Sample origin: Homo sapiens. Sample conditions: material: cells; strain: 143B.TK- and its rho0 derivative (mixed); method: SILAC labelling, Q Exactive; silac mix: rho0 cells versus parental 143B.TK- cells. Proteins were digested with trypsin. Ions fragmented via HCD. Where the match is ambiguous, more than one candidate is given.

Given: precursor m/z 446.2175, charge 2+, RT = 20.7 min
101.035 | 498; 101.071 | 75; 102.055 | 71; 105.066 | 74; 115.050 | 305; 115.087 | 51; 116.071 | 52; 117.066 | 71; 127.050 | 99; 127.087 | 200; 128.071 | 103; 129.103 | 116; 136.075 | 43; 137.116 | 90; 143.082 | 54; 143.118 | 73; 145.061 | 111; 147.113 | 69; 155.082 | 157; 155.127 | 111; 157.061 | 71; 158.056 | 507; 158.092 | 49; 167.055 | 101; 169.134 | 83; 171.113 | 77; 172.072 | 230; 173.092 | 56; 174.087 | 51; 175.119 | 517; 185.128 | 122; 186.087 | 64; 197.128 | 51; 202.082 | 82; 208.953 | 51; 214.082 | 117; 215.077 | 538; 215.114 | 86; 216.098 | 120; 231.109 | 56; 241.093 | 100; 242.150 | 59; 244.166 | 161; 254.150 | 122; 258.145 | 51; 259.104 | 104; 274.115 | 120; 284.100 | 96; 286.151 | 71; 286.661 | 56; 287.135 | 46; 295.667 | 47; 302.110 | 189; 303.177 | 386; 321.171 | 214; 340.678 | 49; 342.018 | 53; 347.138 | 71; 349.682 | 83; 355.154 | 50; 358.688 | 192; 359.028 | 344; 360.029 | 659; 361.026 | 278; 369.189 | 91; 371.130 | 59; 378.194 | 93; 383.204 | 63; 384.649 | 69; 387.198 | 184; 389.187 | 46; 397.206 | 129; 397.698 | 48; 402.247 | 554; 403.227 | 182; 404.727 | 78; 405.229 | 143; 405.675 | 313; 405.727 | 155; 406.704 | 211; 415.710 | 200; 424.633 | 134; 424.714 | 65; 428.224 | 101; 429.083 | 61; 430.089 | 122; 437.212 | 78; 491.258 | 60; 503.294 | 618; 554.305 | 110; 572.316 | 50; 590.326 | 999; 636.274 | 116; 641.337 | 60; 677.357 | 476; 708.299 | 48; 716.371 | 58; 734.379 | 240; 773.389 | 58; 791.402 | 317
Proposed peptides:
1) [Carbamyl]-GGGSSTVQR	99%
Mods: carbamylation on the N-terminus
Formula: C33H58N14O15
Precursor mass error: -0.2 ppm
Intensity explained: 50%
Source protein: LIM domain-containing protein 2 (LIMD2, Q9BT23)
Residues: 18-26
Species: Homo sapiens
Peak assignments: 175.119: y1, 303.177: y2, 402.247: y3, 503.294: y4, 590.326: y5, 295.667: y5(2+), 677.357: y6, 734.379: y7, 791.402: y8, 101.035: b1, 158.056: b2, 215.077: b3, 302.110: b4, 158.092: y1-NH3, 286.151: y2-NH3, 572.316: y5-H2O, 286.661: y5-H2O(2+), 716.371: y7-H2O, 358.688: y7-H2O(2+), 773.389: y8-H2O, 387.198: y8-H2O(2+), 284.100: b4-H2O, 371.130: b5-H2O, 274.115: a4, 437.212: precursor-H2O(2+), 115.050: internal-GG, 117.066: internal-GS-CO, 127.050: internal-GS-H2O, 145.061: internal-GS, 202.082: internal-GGS, 101.071: imm(Q)